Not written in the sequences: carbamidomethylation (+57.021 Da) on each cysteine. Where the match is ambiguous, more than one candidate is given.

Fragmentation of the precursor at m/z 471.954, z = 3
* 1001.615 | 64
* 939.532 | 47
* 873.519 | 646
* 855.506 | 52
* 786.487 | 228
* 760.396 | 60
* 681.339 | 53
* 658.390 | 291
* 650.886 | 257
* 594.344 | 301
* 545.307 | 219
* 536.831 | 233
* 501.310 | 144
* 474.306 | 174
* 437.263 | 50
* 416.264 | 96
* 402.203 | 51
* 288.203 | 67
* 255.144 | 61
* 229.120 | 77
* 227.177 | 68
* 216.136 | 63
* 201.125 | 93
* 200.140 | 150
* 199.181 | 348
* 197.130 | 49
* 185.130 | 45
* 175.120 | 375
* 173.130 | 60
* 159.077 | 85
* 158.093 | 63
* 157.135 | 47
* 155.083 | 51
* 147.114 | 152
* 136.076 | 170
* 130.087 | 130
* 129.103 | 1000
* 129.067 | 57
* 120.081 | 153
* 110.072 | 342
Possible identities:
1. ILDAKSKIEQIR, probability 99%
Modified residues: none; Formula: C62H112N18O19; Calculated monoisotopic mass: 1412.8351 Da; Cleavages seen: 11 of 11; Species: Homo sapiens; Order not fixed by the main ion series: none
Fragment matches:
* 1001.615 | 64 "y8"
* 939.532 | 47 "unknown"
* 873.519 | 646 "y7"
* 855.506 | 52 "y7-H2O"
* 786.487 | 228 "y6"
* 760.396 | 60 "unknown"
* 681.339 | 53 "unknown"
* 658.390 | 291 "y5"
* 650.886 | 257 "y11^2"
* 594.344 | 301 "y10^2"
* 545.307 | 219 "y4"
* 536.831 | 233 "y9^2"
* 501.310 | 144 "y8^2"
* 474.306 | 174 "unknown"
* 437.263 | 50 "y7^2"
* 416.264 | 96 "y3"
* 402.203 | 51 "DAKS internal"
* 288.203 | 67 "y2"
* 255.144 | 61 "unknown"
* 229.120 | 77 "LD internal"
* 227.177 | 68 "b2"
* 216.136 | 63 "KS internal"
* 201.125 | 93 "LD-CO internal"
* 200.140 | 150 "AK internal"
* 199.181 | 348 "a2"
* 197.130 | 49 "unknown"
* 185.130 | 45 "unknown"
* 175.120 | 375 "y1"
* 173.130 | 60 "unknown"
* 159.077 | 85 "unknown"
* 158.093 | 63 "y1-NH3"
* 157.135 | 47 "unknown"
* 155.083 | 51 "unknown"
* 147.114 | 152 "unknown"
* 136.076 | 170 "unknown"
* 130.087 | 130 "unknown"
* 129.103 | 1000 "unknown"
* 129.067 | 57 "unknown"
* 120.081 | 153 "unknown"
* 110.072 | 342 "unknown"

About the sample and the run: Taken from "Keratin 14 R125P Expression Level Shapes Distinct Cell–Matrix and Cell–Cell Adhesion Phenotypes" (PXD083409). The sample was obtained from Homo sapiens. The digest was prepared with trypsin. Measured on Q Exactive HF.